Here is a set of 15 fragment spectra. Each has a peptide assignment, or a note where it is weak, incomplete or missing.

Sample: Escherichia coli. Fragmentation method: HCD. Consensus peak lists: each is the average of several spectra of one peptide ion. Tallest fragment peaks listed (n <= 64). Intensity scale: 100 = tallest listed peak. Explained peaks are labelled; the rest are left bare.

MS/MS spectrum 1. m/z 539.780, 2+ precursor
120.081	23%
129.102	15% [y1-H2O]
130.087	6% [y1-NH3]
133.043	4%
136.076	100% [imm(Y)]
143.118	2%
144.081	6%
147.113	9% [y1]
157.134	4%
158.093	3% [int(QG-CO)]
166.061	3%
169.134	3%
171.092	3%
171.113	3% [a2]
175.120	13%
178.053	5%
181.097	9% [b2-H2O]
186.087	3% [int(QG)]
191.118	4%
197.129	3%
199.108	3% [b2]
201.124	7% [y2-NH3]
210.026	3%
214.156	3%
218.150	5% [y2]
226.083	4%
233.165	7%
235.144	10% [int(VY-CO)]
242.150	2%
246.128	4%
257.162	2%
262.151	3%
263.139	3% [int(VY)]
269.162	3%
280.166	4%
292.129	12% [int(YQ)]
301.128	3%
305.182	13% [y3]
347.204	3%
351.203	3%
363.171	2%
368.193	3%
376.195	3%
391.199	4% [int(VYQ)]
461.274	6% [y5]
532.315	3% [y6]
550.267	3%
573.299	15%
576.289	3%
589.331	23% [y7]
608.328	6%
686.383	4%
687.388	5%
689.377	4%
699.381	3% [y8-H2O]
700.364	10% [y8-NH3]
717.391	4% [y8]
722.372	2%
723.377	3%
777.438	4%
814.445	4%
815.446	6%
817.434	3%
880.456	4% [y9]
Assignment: (fo)-AVYQGAGVSAK (confidence 99%)
Bonds covered: 8 of 10
Species: Escherichia coli
Order not fixed by the main ion series: A1-V2, G7-V8

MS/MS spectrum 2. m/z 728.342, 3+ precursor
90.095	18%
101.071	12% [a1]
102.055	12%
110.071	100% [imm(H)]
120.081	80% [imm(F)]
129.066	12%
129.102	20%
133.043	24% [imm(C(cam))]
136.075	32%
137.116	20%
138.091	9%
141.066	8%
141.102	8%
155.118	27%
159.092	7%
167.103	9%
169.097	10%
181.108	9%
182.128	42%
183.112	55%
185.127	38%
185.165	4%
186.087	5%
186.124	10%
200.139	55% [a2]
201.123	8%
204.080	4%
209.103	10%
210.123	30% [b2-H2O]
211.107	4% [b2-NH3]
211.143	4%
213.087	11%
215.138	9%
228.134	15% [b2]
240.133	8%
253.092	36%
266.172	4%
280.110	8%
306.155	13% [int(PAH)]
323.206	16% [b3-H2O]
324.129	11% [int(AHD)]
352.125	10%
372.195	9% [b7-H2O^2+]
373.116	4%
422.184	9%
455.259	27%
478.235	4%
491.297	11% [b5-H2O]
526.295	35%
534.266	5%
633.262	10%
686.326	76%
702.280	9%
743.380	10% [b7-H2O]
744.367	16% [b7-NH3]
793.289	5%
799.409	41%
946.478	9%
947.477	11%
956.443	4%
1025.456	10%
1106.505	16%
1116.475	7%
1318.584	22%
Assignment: QVLPAHDPD(cam)C(cam)FLC(cam)AGNVR(cam) (confidence 50%) or QVLPAH(cam)DPDC(cam)FLC(cam)AGNVR(cam) (confidence 10%)
Same sequence; the site is what is uncertain.

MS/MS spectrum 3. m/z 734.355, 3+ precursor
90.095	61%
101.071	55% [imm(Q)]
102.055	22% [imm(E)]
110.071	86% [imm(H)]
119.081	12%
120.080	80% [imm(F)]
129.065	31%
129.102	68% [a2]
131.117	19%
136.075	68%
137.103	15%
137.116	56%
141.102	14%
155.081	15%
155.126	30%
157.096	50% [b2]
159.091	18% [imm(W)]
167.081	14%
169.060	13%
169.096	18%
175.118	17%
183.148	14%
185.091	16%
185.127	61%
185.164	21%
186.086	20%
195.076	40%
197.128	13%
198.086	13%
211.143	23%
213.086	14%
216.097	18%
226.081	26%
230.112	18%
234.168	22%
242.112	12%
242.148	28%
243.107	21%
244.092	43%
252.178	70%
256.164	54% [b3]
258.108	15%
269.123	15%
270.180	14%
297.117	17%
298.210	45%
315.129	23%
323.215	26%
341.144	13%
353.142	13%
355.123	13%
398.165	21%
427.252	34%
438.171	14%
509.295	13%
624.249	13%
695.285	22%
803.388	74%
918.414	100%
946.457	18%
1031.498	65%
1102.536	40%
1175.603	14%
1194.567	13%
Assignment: VGVLQGTTQ(deam)ETFGNEHWAPK(deam) (confidence 20%) or VGVLQGTTQETFGN(deam)EHWAPK(deam) (confidence 20%) or VGVLQ(deam)GTTQETFGNEHWAPK(deam) (confidence 20%)
Same sequence; the site is what is uncertain.

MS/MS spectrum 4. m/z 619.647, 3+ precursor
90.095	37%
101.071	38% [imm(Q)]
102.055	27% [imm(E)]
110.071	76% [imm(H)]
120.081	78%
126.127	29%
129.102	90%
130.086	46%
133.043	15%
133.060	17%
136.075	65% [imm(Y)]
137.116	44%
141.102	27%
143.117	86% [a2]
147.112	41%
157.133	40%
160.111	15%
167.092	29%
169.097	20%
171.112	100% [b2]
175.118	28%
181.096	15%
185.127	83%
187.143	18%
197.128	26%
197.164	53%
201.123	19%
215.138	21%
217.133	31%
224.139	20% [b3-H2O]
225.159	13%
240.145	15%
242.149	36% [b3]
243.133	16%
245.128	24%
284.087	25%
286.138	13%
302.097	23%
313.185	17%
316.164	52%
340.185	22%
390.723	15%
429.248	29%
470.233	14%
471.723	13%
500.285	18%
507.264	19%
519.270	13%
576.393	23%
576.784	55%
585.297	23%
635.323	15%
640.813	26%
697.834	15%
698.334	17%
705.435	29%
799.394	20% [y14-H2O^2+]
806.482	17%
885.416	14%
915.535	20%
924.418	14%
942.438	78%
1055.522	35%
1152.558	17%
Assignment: VAALEGDVLGSYQH(cam)GAR(cam) (confidence 45%) or VAALEGD(cam)VLGSYQHGAR(cam) (confidence 10%) or VAALE(cam)GDVLGSYQHGAR(cam) (confidence 10%)
Same sequence; the site is what is uncertain.

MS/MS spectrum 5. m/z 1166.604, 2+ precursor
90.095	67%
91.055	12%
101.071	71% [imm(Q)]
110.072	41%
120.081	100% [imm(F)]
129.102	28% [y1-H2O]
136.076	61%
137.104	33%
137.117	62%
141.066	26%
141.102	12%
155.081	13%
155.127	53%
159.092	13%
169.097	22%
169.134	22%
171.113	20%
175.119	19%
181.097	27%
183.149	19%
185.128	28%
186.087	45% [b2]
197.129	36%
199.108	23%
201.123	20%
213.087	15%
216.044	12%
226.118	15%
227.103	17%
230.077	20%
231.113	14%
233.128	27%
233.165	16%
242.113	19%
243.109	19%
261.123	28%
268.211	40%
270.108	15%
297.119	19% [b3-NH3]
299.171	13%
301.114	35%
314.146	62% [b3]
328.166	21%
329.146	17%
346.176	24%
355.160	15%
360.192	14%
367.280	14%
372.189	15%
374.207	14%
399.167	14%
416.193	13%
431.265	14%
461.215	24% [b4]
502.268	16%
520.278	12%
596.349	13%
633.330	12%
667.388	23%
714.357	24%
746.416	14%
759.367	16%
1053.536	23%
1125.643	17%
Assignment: ANQFLGM(cam)EPLPTFIAND(cam)VIK (confidence 30%) or ANQFLGM(cam)E(cam)PLPTFIANDVIK (confidence 25%)
Same sequence; the site is what is uncertain.

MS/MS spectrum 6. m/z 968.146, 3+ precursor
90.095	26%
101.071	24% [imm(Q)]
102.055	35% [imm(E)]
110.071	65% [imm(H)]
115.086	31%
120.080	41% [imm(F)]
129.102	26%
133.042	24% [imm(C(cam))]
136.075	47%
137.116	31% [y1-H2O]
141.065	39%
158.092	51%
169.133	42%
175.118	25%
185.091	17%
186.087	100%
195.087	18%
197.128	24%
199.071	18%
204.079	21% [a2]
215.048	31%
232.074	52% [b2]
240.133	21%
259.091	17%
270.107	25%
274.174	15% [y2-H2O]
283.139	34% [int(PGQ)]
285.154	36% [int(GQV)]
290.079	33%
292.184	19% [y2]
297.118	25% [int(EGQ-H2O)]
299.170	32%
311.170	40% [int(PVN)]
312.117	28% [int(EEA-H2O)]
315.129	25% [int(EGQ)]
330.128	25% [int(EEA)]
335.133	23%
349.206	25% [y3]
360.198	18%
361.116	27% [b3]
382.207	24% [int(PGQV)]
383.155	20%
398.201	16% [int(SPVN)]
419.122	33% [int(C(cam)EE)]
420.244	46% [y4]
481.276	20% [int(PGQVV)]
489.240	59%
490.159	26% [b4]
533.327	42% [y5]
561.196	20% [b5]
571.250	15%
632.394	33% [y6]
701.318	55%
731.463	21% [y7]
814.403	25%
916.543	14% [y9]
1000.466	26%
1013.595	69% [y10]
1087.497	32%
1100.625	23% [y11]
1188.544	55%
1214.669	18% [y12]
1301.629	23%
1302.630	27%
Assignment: AC(cam)EEAAEGQVVSPVNFNSPGQVVIAGHK(+8) (confidence 99%)
Bonds covered: 14 of 27
Species: Escherichia coli
Order not fixed by the main ion series: A1-C2, A6-F16, G20-Q21, H27-K28

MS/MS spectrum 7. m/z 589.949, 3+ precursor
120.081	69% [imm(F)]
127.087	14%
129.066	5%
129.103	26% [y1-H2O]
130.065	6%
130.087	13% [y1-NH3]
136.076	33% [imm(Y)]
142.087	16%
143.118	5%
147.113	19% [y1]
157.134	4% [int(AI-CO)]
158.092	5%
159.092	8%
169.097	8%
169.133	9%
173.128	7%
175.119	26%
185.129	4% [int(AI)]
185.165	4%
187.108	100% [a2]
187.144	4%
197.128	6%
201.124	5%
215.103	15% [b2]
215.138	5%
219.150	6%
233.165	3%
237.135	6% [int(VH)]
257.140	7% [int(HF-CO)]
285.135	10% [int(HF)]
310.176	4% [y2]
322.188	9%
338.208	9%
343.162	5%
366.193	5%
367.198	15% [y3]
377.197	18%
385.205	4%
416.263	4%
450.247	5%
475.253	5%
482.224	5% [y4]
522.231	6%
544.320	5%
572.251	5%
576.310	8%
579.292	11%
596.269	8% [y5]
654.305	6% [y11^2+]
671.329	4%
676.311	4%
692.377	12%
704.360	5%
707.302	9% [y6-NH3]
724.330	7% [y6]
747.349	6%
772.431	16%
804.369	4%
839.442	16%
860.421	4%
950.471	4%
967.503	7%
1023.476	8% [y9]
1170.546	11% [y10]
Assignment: DVFVHFS(fo)AIQNDGYK (confidence 99%)
Bonds covered: 10 of 14
Species: Escherichia coli
Order not fixed by the main ion series: D1-V2, F3-V4, S7-I9

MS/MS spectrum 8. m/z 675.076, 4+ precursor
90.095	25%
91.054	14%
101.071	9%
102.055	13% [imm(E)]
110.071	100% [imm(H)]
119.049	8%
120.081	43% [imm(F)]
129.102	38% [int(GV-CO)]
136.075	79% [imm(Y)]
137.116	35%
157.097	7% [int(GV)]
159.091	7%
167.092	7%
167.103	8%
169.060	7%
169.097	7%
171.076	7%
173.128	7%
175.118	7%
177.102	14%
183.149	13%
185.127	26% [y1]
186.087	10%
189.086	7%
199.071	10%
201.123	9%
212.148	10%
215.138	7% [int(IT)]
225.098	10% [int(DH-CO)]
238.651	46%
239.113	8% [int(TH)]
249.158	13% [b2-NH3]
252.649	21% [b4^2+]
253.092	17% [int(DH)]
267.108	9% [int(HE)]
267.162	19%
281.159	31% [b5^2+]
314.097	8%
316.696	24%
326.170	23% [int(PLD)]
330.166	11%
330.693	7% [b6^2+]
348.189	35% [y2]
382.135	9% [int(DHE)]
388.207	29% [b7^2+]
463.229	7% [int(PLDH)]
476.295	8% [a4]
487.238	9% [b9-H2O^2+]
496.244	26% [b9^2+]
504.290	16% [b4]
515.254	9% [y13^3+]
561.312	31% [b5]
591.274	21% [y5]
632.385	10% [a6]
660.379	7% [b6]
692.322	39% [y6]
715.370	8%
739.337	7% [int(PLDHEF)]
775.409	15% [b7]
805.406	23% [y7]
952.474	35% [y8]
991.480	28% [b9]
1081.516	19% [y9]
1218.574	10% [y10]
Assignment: VR(+10)THGVDTDYPLDHEFITGGEYR(+10) (confidence 99%)
Bonds covered: 14 of 22
Species: Escherichia coli
Order not fixed by the main ion series: V1-H4, T8-D9, P11-D13, G19-E21

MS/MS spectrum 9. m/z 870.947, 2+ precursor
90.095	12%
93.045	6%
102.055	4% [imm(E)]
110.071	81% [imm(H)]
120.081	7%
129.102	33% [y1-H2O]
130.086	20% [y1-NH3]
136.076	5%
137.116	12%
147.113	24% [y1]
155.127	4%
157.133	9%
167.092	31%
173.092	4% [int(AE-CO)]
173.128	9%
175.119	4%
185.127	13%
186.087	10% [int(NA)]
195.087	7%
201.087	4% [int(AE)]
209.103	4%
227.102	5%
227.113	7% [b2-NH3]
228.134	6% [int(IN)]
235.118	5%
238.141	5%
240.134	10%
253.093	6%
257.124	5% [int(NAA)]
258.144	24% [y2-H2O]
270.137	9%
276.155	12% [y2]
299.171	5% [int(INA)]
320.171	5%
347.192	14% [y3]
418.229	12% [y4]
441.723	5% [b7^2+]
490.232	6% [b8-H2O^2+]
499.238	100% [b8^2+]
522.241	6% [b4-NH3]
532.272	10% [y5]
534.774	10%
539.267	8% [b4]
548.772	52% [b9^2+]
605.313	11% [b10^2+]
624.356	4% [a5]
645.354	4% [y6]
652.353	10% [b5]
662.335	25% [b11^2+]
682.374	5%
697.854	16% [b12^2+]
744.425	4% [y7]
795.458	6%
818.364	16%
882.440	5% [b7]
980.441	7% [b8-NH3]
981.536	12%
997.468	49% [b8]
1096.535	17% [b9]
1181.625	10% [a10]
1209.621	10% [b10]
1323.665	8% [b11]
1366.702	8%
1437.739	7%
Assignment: SRTH(cam)LTEDVINAAEK (confidence 99%)
Bonds covered: 10 of 14
Species: Escherichia coli
Order not fixed by the main ion series: S1-H4, T6-E7

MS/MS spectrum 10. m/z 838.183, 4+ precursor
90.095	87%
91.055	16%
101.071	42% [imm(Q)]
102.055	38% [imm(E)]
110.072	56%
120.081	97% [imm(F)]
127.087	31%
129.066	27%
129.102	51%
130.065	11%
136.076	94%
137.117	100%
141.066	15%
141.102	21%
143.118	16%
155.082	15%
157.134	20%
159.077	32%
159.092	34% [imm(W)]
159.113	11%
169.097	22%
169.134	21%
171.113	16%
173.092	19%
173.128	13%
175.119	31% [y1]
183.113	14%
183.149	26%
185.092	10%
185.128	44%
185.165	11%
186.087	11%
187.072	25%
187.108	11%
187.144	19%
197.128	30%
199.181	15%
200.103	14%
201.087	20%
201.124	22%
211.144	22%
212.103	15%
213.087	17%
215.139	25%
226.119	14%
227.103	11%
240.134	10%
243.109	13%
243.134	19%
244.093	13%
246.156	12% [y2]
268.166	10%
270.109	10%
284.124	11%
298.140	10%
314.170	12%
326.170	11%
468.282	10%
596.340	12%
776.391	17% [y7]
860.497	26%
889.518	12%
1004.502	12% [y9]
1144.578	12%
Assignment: MITGIQITKAANDDLLNSFWLLDSEKGEAR (confidence 60%)

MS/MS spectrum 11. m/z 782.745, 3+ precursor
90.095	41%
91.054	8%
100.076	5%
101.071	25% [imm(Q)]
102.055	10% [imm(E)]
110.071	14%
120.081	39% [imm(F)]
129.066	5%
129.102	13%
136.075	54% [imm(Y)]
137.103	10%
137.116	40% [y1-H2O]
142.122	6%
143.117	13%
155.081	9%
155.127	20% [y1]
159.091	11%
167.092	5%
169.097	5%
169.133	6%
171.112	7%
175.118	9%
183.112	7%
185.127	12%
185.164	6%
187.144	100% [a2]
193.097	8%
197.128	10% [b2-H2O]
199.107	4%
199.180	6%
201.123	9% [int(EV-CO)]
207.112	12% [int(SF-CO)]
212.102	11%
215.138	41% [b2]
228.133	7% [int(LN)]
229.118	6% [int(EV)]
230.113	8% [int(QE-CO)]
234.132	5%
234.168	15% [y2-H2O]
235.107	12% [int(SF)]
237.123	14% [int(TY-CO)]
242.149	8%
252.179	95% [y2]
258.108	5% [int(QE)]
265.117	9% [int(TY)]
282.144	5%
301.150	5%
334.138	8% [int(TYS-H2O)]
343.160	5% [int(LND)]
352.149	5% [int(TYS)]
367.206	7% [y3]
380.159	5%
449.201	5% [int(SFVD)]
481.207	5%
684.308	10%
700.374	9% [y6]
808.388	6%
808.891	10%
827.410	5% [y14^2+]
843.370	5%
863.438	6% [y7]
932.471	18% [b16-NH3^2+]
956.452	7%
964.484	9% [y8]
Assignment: TLLNDK(+8)GYQEVITYSFVDPK(+8) (confidence 90%)
Bonds covered: 8 of 19
Species: Escherichia coli
Order not fixed by the main ion series: T1-L2, L3-K6, G7-I12, S15-V17

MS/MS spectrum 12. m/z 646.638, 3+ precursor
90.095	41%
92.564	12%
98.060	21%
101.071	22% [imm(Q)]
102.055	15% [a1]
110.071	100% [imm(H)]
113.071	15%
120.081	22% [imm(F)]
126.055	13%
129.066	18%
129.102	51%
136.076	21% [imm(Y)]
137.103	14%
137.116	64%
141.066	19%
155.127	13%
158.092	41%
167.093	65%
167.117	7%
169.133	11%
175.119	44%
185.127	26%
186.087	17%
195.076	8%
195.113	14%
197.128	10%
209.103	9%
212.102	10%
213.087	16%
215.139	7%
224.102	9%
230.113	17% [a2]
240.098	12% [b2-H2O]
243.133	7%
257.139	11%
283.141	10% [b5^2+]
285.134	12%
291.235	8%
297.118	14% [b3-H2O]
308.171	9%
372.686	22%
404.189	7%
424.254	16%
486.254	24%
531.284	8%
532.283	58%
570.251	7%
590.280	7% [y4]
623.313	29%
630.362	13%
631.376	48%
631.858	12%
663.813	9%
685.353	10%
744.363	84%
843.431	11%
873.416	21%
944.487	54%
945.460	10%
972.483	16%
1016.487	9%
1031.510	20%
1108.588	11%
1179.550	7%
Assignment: EQGLHFYAAGHHATE(cam)R(cam) (confidence 20%) or EQGLH(cam)FYAAGHHATER(cam) (confidence 15%) or EQGLHFYAAGH(cam)HATER(cam) (confidence 10%) or EQGLHFYAAGHH(cam)ATER(cam) (confidence 10%)
Same sequence; the site is what is uncertain.

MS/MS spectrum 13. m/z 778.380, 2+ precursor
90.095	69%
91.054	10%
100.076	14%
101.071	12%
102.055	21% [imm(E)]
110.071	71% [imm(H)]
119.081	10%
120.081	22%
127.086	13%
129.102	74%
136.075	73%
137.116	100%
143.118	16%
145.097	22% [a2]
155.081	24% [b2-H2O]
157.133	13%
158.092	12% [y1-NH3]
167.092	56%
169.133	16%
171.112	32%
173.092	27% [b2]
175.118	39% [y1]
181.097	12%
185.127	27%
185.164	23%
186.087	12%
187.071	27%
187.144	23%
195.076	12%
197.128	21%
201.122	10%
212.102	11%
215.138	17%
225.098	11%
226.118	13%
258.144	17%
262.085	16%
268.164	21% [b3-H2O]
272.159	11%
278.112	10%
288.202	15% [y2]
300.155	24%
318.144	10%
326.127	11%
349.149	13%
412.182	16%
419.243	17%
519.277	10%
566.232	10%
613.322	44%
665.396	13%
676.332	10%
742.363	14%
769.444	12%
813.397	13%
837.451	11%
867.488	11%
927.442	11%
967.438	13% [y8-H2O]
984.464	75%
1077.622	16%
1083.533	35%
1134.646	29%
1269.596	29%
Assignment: ATLGEVGNAEH(ac)M(ox)LR (confidence 90%)
Bonds covered: 3 of 13
Species: Escherichia coli
Order not fixed by the main ion series: A1-T2, L3-M12

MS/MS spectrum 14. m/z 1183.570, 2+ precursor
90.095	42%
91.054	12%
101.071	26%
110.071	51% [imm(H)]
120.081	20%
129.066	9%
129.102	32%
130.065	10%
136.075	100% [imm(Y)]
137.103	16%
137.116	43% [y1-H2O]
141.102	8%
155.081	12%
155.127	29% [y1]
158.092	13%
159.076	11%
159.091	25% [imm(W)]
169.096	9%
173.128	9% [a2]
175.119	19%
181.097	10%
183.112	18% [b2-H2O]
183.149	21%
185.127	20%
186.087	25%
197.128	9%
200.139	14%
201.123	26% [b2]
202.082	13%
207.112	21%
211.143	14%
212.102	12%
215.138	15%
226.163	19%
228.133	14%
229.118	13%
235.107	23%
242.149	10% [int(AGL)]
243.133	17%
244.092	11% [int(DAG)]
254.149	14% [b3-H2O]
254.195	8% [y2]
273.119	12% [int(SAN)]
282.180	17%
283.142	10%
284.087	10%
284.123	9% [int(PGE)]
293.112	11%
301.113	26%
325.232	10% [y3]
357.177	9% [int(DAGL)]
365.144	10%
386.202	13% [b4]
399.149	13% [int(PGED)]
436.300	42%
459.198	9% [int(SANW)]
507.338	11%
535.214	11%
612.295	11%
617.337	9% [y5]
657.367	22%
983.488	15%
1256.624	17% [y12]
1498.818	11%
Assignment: LSANWMAAAGHPGEDAGLYEAVK(+8) (confidence 90%)
Bonds covered: 7 of 22
Species: Escherichia coli
Order not fixed by the main ion series: L1-S2, A3-N4, W5-H11, P12-L18, Y19-E20

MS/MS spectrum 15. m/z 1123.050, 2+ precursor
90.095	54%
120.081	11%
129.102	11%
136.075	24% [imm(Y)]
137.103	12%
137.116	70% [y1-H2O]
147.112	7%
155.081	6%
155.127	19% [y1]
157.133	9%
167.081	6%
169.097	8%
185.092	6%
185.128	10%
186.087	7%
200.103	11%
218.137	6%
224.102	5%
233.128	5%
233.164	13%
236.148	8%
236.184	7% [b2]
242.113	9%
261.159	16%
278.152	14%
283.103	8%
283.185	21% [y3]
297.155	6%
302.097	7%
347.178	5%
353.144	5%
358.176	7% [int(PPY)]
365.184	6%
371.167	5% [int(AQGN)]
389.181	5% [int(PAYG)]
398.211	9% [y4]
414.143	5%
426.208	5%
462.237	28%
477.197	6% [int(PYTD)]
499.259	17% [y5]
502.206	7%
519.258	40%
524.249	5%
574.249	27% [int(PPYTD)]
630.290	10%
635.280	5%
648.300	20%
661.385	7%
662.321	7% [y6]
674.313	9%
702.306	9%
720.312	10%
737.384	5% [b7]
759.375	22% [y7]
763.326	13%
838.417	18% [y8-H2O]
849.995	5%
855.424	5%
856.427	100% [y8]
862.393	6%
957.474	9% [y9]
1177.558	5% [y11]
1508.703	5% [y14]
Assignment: VK(+8)AQGNMPAYGYTPPYTDGAK(+8) (confidence 99%)
Bonds covered: 11 of 20
Species: Escherichia coli
Order not fixed by the main ion series: V1-K2, A3-M7, P8-Y10, G11-Y12, G19-A20